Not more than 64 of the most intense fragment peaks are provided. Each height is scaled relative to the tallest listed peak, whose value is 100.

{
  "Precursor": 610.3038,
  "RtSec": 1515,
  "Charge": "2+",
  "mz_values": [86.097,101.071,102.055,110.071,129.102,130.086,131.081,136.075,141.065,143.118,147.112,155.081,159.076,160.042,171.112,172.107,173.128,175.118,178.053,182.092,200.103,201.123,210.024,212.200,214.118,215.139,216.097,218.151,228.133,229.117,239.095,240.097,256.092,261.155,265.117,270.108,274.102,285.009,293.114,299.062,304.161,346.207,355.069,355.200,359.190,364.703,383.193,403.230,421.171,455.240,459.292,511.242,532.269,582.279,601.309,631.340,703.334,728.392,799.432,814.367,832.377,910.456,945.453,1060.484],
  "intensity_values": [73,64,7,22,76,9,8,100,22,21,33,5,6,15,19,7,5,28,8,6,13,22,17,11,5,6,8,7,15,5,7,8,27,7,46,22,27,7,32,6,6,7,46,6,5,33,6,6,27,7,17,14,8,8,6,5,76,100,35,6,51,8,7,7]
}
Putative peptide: YEQAPGDIQAK [0.99]
Mods: none; Elemental formula: C53H82N14O19; Mass error: +4.1 ppm; Bonds covered: 8 of 10
What each peak is: Y immonium (136.08), y7 (728.39), y1-18 (129.10), L/I immonium (86.10), Q immonium (101.07), a2 (265.12), y8 (799.43), y1 (147.11), y7^2 (364.70), b2 (293.11), b3 (421.17), internal PGD (270.11), y2-17 (201.12), y4 (459.29), internal QA (200.10), y1-17 (130.09), y9-17 (910.46), E immonium (102.06), y3 (346.21), internal QA-28 (172.11), y2 (218.15), y9-18^2 (455.24), internal PGDI (383.19), internal PG (155.08), y6 (631.34), internal DI (229.12)
Probably mixed in: GTDLEGNEVER, charge 2, m/z 609.78; its peaks: b2 (159.08), y1 (175.12), b3 (274.10), y2 (304.16), y3 (403.23), y4 (532.27), y6 (703.33), y7 (832.38), y9 (1060.48)

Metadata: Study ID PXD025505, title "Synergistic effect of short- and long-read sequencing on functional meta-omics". The sample was digested using trypsin. Acquisition was done on Q Exactive HF.